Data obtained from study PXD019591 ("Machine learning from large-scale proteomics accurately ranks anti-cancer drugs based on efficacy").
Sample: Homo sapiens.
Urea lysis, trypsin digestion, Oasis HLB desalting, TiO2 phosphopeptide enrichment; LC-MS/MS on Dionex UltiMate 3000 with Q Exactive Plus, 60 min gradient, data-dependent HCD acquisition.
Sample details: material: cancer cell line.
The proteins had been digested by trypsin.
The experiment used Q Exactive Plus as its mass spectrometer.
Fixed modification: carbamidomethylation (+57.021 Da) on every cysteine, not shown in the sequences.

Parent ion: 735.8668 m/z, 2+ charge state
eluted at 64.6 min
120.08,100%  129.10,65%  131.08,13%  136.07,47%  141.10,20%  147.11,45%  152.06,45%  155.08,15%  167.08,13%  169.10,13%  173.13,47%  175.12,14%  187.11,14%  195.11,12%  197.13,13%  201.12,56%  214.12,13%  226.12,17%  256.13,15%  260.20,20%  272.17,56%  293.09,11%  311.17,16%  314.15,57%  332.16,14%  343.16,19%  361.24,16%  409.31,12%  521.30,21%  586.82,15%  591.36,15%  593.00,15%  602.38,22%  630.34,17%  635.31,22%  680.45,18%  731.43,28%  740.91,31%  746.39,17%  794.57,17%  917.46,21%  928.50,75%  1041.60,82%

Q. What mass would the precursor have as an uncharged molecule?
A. By the relation M = (m/z − 1.00728) × 2, M is 1469.719 Da.

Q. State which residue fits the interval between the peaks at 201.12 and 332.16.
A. The two peaks differ by 131.04; this matches methionine (M), residue mass 131.04.

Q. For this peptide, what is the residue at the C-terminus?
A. K = lysine.

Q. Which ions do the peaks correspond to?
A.
mz,ion
147.11,y1 +K
260.20,y2 +L
361.24,y3 +T
602.38,y5 +IQ
731.43,y6 +E
201.12,b2 +LS
332.16,b3 +M
129.10,y1-H2O
928.50,y8-H3PO4
521.30,y9-H3PO4²⁺
586.82,y10-H3PO4²⁺
630.34,y11-H3PO4²⁺
314.15,b3-H2O
173.13,a2

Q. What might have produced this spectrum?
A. LSMLS[Phospho]QEIQTLK
Match probability: 99%
Next best: n/a

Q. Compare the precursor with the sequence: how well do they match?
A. Compared with the calculated m/z (735.8673), the error amounts to -0.7 ppm.

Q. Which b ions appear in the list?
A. b2 and b3.